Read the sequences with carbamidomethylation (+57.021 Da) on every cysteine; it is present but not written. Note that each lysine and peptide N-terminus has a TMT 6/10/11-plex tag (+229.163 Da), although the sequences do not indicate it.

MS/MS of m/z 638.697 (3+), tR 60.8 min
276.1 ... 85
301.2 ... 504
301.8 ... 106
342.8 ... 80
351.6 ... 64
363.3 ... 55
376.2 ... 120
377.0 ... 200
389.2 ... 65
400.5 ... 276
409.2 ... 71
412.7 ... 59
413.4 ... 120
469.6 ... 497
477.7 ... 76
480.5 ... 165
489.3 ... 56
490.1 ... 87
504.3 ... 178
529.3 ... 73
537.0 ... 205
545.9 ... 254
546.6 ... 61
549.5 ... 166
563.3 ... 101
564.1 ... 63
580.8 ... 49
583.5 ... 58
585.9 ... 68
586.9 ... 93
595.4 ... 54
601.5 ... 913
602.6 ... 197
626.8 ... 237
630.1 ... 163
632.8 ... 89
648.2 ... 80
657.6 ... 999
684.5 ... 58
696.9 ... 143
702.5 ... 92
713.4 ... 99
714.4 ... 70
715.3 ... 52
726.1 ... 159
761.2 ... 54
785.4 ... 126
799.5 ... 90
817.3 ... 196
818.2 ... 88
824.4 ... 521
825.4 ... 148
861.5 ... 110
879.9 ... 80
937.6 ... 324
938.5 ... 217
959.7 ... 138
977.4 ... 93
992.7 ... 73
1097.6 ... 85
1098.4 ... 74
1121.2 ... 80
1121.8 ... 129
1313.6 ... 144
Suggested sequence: ADIPVVICDTPQK
Confidence in the match: 0.99
Mods: only the fixed ones | Monoisotopic mass: 1913.0698 Da | Intensity explained: 65% | Protein: Long-chain-fatty-acid--CoA ligase 5 (Acsl5, Q8JZR0) | Species: Mus musculus
Annotation:
m/z 301.2: b1
m/z 376.2: y1
m/z 409.2: y5^2
m/z 412.7: b6^2
m/z 469.6: b7^2
m/z 489.3: y6^2
m/z 504.3: y2
m/z 529.3: b3
m/z 537.0: y7-H2O^2
m/z 545.9: y7^2
m/z 549.5: b8^2
m/z 583.5: y3-H2O
m/z 595.4: y8^2
m/z 601.5: y3
m/z 602.6: y3 iso1
m/z 632.8: parent-H2O^3
m/z 657.6: b10^2
m/z 696.9: b11-H2O^2
m/z 702.5: y4
m/z 799.5: y5-H2O
m/z 817.3: y5
m/z 818.2: y5 iso1
m/z 824.4: b6
m/z 825.4: b6 iso1
m/z 937.6: b7
m/z 938.5: b7 iso1
m/z 977.4: y6
m/z 1097.6: b8
m/z 1313.6: b10

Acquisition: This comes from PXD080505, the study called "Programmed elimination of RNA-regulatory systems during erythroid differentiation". The study covers Homo sapiens and Mus musculus. Experimental condition: material: sorted blood reticulocytes; method: TMT multiplexed, SPS-MS3 with FAIMS; fraction: BPRP fraction 04. Protease used: trypsin. Fragmentation = CID. Fragment m/z values are accurate only to about 0.5.